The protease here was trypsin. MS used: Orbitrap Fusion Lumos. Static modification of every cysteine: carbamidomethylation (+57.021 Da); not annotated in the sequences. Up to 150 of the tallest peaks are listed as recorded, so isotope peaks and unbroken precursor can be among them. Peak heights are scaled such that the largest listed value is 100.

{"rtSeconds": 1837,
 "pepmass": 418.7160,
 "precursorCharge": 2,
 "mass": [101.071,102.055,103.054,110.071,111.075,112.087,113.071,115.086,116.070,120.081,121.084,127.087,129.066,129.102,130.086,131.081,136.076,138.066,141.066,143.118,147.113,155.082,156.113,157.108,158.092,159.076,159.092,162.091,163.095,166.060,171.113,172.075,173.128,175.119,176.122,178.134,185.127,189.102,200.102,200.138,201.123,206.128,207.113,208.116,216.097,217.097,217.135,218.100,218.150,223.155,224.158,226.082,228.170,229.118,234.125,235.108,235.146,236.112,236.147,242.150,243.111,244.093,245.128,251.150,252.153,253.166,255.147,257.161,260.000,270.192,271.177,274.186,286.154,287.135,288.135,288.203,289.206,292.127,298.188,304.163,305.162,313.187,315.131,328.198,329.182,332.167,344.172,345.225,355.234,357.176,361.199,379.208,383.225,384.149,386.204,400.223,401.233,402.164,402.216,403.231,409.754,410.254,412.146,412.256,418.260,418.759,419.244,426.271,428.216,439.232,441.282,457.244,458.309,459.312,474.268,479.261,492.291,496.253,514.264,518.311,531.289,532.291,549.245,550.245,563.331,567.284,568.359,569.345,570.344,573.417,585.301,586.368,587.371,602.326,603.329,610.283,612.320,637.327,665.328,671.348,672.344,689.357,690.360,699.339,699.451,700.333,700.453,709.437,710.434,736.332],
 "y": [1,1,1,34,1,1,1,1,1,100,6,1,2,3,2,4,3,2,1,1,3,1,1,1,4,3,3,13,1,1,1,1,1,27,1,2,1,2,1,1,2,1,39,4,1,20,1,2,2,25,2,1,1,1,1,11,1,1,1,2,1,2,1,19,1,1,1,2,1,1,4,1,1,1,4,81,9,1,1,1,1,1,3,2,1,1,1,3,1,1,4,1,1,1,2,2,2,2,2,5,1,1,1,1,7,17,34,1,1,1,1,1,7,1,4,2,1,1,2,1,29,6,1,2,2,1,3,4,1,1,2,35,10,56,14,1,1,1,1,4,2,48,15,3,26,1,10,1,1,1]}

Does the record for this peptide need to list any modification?
No modifications to list.

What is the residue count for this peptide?
8 residues.

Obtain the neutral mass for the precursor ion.
In daltons, 835.417, from (m/z − 1.00728) × 2.

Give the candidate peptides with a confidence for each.
FSAGADIR (confident, 99%)

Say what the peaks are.
101.071  AG-28 internal
112.087  imm(R-17)
120.081  imm(F)
121.084  imm(F) iso1
129.066  AG internal
131.081  SA-28 internal
141.066  SA-18 internal
157.108  y1-18
158.092  y1-17
159.076  SA internal
175.119  y1
176.122  y1 iso1
200.102  AGA internal
201.123  DI-28 internal
207.113  a2
208.116  a2 iso1
216.097  SAG internal
217.097  b2-18
218.100  b2-18 iso1
229.118  DI internal
235.108  b2
236.112  b2 iso1
244.093  GAD internal
270.192  y2-18
271.177  y2-17
287.135  SAGA internal
288.135  b3-18
288.203  y2
289.206  y2 iso1
315.131  AGAD internal
357.176  GADI internal
386.204  y3-17
403.231  y3
457.244  y4-17
474.268  y4
514.264  y5-17
531.289  y5
532.291  y5 iso1
585.301  y6-17
602.326  y6
603.329  y6 iso1
671.348  y7-18
689.357  y7
690.360  y7 iso1
Another precursor seems to contribute: HLQLAVR [z=2] - b2 251.150, y2 274.186, y3 345.225, b3 379.208, y4 458.309, b4 492.291, b5 563.331, y5 586.368, y6 699.451